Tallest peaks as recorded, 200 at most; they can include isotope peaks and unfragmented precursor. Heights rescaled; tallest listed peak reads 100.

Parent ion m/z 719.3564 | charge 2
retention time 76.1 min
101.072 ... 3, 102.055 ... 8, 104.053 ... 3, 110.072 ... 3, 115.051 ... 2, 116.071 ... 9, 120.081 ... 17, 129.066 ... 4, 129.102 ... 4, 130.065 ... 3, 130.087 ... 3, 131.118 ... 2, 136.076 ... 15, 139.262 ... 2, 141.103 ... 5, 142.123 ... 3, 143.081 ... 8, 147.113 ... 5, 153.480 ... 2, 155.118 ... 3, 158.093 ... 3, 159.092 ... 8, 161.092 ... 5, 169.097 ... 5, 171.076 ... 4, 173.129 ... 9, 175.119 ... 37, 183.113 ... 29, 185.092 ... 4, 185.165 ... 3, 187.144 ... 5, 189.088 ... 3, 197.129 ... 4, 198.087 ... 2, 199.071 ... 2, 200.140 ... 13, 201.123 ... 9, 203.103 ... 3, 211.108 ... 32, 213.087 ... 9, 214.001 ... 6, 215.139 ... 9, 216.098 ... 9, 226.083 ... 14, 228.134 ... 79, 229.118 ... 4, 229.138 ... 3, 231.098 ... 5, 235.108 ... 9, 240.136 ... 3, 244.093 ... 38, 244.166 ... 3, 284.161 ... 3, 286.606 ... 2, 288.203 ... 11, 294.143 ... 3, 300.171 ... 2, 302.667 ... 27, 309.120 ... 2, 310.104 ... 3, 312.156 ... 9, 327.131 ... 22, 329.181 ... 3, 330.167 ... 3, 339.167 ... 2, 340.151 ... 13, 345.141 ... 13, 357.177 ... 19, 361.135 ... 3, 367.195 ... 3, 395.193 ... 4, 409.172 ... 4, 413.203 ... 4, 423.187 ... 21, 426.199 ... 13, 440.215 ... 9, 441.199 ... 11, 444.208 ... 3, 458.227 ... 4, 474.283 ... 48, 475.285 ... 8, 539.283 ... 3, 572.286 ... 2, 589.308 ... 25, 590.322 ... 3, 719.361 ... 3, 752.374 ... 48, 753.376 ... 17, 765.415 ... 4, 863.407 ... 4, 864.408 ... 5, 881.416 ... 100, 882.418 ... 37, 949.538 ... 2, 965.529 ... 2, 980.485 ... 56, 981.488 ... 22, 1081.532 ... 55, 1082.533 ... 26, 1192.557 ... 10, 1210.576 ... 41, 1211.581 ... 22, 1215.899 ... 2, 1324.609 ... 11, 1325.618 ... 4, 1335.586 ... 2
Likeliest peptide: INETVEYDWLR, probability 0.99
Calculated monoisotopic mass: 1436.6936 Da | Precursor mass error: +3.2 ppm | Bond coverage: 10 of 10 | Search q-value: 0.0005 | Precursor neutral mass: 1436.698 Da
Ion assignments: [(102.055, "E immonium"), (136.076, "Y immonium"), (158.093, "y1-NH3"), (159.092, "W immonium"), (173.129, "int. TV-CO"), (175.119, "y1"), (183.113, "int. TV-H2O"), (200.140, "a2"), (201.123, "int. TV"), (203.103, "int. ET-CO"), (211.108, "b2-NH3"), (213.087, "int. ET-H2O"), (216.098, "int. NE-CO"), (226.083, "int. NE-H2O"), (228.134, "b2"), (229.118, "int. VE"), (229.138, "b2 13C"), (231.098, "int. ET"), (244.093, "int. NE"), (288.203, "y2"), (300.171, "int. WL"), (312.156, "int. ETV-H2O"), (327.131, "int. NET-H2O"), (329.181, "a3"), (330.167, "int. ETV"), (339.167, "b3-H2O"), (340.151, "b3-NH3"), (345.141, "int. NET"), (357.177, "b3"), (440.215, "b4-H2O"), (441.199, "b4-NH3"), (444.208, "int. NETV"), (458.227, "b4"), (474.283, "y3"), (475.285, "y3 13C"), (539.283, "b5-H2O"), (572.286, "y4-NH3"), (589.308, "y4"), (752.374, "y5"), (753.376, "y5 13C"), (863.407, "y6-H2O"), (881.416, "y6"), (882.418, "y6 13C"), (980.485, "y7"), (981.488, "y7 13C"), (1081.532, "y8"), (1082.533, "y8 13C"), (1192.557, "y9-H2O"), (1210.576, "y9"), (1211.581, "y9 13C"), (1324.609, "y10"), (1325.618, "y10 13C")]

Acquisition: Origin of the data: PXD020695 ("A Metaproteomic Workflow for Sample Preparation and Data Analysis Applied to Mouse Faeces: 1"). Faecal microbial cells extracted in phosphate/Tween buffer, SDS lysis with bead beating, acetone/methanol precipitation, LysC/trypsin digestion, C18 StageTips; EASY-nLC 1200 with 20 cm C18 column, 113 min gradient, Q Exactive HF top-12 DDA with HCD. The sample: organism: mouse gut metagenome; material: faeces. The enzyme used for digestion was trypsin. Setup: Q Exactive HF, HCD.